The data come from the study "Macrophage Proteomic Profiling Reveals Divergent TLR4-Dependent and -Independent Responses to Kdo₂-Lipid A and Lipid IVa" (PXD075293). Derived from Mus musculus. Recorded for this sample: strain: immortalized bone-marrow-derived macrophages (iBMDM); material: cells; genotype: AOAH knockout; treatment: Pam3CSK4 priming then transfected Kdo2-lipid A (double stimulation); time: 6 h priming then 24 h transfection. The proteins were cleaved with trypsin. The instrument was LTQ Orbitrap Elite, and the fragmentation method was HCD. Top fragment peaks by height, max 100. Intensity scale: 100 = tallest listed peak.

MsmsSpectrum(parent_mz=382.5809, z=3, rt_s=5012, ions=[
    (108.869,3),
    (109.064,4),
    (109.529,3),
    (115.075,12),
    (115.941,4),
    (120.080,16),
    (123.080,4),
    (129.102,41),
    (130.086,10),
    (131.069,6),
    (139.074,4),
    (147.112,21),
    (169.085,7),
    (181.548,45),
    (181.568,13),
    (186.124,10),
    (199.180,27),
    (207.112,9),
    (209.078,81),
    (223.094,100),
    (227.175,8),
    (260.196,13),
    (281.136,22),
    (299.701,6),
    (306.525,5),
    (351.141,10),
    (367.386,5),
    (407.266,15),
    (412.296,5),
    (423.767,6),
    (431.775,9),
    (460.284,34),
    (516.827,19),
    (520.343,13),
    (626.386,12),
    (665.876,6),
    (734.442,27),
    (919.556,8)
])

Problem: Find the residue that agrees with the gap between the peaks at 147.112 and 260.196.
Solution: The spacing of 113.084 matches leucine or isoleucine (L/I), whose residue mass is 113.084.

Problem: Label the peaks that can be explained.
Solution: y(1) 147.11, y(2) 260.20, y(3) 407.27, y(4) 520.34, y(6) 734.44, y(7)^2 431.78, y(8) 919.56, y(8)^2 460.28, y(9)^2 516.83, b(2) 227.18, b(4) 412.30, b(6) 626.39, y(1)-H2O 129.10, y(1)-NH3 130.09, a(2) 199.18, imm F 120.08

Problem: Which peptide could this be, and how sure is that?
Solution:
1) LLGKDVLFLK (almost certain, 99%)

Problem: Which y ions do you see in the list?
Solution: y1, y2, y3, y4, y6, y7, y8 and y9.

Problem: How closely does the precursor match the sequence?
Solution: The m/z should be 382.5813 in theory, so the error is -1.0 ppm.

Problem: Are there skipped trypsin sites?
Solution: Cleavage was missed after K4, for a total of 1.